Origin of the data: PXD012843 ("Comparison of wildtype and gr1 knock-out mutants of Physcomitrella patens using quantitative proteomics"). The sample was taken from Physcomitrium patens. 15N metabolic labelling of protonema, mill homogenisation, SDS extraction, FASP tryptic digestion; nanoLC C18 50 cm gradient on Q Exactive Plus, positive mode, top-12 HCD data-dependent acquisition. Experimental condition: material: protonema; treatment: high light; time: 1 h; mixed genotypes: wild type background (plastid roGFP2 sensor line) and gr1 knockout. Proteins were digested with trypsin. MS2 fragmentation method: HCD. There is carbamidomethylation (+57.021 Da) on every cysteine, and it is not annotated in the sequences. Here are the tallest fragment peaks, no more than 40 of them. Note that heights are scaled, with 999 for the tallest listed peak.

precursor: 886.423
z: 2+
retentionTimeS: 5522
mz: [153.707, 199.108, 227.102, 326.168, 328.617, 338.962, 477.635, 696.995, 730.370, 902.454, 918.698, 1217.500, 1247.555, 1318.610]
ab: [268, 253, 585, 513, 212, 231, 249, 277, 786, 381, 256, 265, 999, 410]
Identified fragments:
* 730.370 = y6
* 902.454 = y8
* 1247.555 = y11
* 1318.610 = y12
* 199.108 = int TP
* 227.102 = int PE
Peptide candidates: {"GAPEVASEEATPEVETR": 0.90}
PTMs: none
Elemental formula: C73H118N20O31
Explained intensity: 60%
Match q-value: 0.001
Taxon: Physcomitrium patens